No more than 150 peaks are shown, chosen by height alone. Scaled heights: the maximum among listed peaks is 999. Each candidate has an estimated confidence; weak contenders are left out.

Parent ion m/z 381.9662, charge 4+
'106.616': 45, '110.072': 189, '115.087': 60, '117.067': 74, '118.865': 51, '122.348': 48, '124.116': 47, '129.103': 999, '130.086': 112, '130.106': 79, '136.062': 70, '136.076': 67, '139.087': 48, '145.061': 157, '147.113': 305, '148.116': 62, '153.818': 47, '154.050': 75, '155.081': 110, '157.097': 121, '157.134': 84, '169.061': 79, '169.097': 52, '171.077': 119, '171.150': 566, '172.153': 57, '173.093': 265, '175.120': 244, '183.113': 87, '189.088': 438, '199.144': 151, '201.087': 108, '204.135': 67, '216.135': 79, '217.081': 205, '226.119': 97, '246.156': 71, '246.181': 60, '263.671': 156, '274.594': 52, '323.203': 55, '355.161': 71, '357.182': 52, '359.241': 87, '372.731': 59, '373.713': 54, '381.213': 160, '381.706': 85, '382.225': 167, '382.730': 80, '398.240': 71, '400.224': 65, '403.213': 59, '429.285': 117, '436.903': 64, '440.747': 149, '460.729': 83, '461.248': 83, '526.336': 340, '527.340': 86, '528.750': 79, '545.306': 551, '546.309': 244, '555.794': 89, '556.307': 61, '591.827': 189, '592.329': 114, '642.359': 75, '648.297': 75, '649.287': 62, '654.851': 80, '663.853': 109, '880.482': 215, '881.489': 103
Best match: VVGSSSKPQEPPKGK [near certain, 99%]
Formula: C66H113N19O22
Mass error: +3.2 ppm
Share of listed intensity explained: 42%
Cleavages seen: 7 of 14
Organism: Mus musculus
Measured neutral mass: 1523.836 Da
Order not shown by the fragments: G3-S4, S5-K7, P8-E10, P12-K13
Labelled peaks:
129.103 y1-H2O
130.086 y1-NH3
130.106 y1-H2O 13C
147.113 y1
148.116 y1 13C
171.150 a2
172.153 a2 13C
199.144 b2
204.135 y2
263.671 y5++
355.161 int. PQE
429.285 y4
440.747 y8++
526.336 y5
527.340 y5 13C
591.827 y11++
592.329 y11++ 13C
654.851 y13-H2O++
663.853 y13++
880.482 y8
881.489 y8 13C

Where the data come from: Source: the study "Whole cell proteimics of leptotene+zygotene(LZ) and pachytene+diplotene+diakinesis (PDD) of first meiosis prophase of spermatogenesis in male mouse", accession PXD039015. Sample origin: Mus musculus. Digestion: trypsin. Acquired on Q Exactive Plus with HCD.